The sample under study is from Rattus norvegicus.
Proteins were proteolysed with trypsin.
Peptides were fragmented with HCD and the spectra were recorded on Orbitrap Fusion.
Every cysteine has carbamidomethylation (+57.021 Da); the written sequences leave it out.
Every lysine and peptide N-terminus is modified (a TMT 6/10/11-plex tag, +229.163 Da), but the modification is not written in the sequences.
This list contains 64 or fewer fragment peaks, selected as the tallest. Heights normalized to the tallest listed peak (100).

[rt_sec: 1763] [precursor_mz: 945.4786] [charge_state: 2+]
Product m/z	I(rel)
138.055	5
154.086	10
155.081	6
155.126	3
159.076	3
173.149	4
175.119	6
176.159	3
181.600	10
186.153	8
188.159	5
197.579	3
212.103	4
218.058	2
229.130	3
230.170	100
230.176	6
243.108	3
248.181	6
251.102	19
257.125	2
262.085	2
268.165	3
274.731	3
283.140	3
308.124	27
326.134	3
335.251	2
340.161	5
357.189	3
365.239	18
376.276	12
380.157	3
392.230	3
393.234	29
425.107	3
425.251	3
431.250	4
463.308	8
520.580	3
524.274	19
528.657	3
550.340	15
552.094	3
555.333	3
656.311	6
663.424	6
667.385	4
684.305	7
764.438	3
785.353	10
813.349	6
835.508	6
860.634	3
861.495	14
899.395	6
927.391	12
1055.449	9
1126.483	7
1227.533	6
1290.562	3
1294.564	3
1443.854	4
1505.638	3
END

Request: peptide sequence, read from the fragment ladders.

The precursor's neutral mass is 1888.943 Da, given m/z 945.4786 and charge 2+.

y series, reading in from the C-terminus, initial value water plus a proton (19.018):
y1 376.276: +357.258 = K(+229.16)
y2 463.308: +87.032 = S
y3 550.340: +87.032 = S
y4 663.424: +113.084 = L/I
y6 835.508: +172.084 = a gap consistent with A + T
Beyond the last y ion, up to the whole peptide (MH+): 1054.44 = a gap, left open

b-ion ladder, read starting at the N-terminus, from a single proton (1.007):
b1 393.234: +392.227 = Y with the terminal +229.16
b2 524.274: +131.040 = M
b3 684.305: +160.031 = C(+57.02)
b4 813.349: +129.044 = E
b5 927.391: +114.042 = N
b6 1055.449: +128.058 = Q
b7 1126.483: +71.034 = A
b8 1227.533: +101.050 = T

Record: peptide YMCENQATISSK, matched; mass 1888.943 Da, calculated. The steps do not tell L from I, so the letters chosen there are not shown by the ladders.

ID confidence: firm
Matched peaks: 230.170 = intact tag; 365.239 = a1; 376.276 = y1; 393.234 = b1; 463.308 = y2; 524.274 = b2; 550.340 = y3; 656.311 = a3; 663.424 = y4; 684.305 = b3; 785.353 = a4; 813.349 = b4; 835.508 = y6; 899.395 = a5; 927.391 = b5; 1055.449 = b6; 1126.483 = b7; 1227.533 = b8